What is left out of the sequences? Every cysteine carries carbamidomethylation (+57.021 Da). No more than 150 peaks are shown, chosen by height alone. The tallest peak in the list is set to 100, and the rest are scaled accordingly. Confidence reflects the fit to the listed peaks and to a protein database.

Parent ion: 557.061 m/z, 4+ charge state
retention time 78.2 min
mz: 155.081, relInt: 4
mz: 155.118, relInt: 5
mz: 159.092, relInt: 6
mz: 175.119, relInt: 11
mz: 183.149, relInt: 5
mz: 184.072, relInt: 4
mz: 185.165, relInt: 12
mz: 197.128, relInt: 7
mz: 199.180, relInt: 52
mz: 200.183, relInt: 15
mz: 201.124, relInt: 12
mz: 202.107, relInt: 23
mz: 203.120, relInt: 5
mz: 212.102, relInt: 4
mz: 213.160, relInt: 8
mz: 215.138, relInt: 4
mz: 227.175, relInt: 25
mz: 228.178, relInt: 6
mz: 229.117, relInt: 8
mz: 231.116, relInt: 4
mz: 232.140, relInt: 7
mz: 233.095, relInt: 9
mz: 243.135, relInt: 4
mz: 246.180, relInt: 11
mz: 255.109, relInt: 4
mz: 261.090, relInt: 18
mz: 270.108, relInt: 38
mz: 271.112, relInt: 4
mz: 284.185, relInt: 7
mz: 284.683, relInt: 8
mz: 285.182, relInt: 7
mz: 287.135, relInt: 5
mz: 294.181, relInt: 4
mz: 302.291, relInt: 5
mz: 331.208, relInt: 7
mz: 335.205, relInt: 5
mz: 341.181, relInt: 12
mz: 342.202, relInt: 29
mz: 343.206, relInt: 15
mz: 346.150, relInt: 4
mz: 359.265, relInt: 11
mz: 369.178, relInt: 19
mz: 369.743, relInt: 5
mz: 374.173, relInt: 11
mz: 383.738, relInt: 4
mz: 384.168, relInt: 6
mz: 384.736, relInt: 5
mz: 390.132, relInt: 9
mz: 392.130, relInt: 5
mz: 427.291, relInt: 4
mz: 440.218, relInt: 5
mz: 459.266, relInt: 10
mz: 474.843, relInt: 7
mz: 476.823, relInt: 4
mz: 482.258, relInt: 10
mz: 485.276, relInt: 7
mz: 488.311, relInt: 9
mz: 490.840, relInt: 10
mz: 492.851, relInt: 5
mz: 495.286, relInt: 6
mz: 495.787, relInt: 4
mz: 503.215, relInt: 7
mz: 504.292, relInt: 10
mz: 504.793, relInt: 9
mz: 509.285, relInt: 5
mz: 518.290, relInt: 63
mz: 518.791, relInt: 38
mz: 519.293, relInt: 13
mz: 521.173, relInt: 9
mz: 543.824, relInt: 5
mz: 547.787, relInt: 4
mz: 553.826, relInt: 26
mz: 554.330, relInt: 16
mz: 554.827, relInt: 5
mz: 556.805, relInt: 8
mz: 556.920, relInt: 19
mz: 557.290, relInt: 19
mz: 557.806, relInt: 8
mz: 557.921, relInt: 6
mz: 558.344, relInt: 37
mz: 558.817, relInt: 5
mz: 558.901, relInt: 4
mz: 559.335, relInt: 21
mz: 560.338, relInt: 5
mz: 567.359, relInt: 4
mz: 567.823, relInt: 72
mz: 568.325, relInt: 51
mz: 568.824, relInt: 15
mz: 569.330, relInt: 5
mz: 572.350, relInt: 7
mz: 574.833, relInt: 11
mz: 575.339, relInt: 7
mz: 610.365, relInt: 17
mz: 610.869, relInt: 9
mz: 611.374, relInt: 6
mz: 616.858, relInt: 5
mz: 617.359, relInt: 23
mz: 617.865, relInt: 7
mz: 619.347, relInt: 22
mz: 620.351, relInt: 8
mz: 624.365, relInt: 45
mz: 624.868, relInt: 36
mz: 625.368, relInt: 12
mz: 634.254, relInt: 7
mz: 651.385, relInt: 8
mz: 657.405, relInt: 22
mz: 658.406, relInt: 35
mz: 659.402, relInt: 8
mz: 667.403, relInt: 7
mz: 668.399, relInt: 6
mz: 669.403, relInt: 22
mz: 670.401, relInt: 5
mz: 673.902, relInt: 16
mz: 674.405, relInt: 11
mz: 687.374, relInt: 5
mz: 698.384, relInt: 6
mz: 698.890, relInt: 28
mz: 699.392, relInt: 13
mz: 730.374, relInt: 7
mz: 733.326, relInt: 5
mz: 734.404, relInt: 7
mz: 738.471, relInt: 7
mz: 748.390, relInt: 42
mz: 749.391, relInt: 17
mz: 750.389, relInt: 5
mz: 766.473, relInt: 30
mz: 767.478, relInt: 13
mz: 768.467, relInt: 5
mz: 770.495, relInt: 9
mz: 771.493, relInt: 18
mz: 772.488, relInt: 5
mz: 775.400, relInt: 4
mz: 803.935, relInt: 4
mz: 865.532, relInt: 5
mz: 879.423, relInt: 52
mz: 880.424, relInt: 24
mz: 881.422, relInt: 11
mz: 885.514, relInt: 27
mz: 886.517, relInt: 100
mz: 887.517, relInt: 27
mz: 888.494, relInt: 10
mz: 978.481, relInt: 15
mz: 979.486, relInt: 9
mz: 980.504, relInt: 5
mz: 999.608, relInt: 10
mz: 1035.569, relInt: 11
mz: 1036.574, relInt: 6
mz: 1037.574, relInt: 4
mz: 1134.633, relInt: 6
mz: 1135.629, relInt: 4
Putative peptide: WRKPVVPGDVLVMEMELVK
Certainty: almost certain, 99%
Molecular formula: C102H169N25O26S2; Protein match: Beta-hydroxyacyl-ACP dehydratase (Esi_0309_0028, D7FWP0); Protein's organism: Ectocarpus siliculosus; Residues the ladder does not order: W1-V5, P7-D9, V18-K19
Ions assigned: {"159.092": "W immonium", "246.180": "y2", "270.108": "int PGD", "271.112": "int PGD 13C", "342.202": "int ELV", "343.206": "int ELV 13C", "359.265": "y3", "369.178": "int VPGD", "374.173": "int MEL", "383.738": "b6++", "390.132": "int EME", "392.130": "int MEM", "440.218": "y7++", "482.258": "int PGDVL", "488.311": "y4", "503.215": "int EMEL", "509.285": "b9-H2O++", "518.290": "b9++", "518.791": "b9++ 13C", "519.293": "b9++ 13C2", "521.173": "int MEME", "558.817": "b10-H2O++", "567.823": "b10++", "568.325": "b10++ 13C", "568.824": "b10++ 13C2", "569.330": "b10++ 13C3", "619.347": "y5", "620.351": "y5 13C", "624.365": "b11++", "624.868": "b11++ 13C", "625.368": "b11++ 13C2", "667.403": "b5", "673.902": "b12++", "674.405": "b12++ 13C", "730.374": "y13++", "738.471": "a6", "748.390": "y6", "749.391": "y6 13C", "750.389": "y6 13C2", "766.473": "b6", "767.478": "b6 13C", "803.935": "b14++", "879.423": "y7", "880.424": "y7 13C", "881.422": "y7 13C2", "1035.569": "b9", "1036.574": "b9 13C", "1037.574": "b9 13C2", "1134.633": "b10", "1135.629": "b10 13C"}

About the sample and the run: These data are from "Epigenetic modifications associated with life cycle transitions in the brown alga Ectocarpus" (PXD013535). Organism(s): Ectocarpus siliculosus. Histones acid-extracted from isolated nuclei, TCA-precipitated, separated on 14% SDS-PAGE; bands excised and digested with trypsin/LysC (or chymotrypsin, ArgC, elastase); nanoLC-MS/MS on Q Exactive HF-X or TripleTOF 6600, Mascot search. Recorded for this sample: strain: Ec32; material: histones from isolated nuclei; extract: acid-extracted histones, SDS-PAGE gel band, protease digest. Protein digestion was performed with trypsin. Instrument: Q Exactive HF-X; fragmentation: HCD.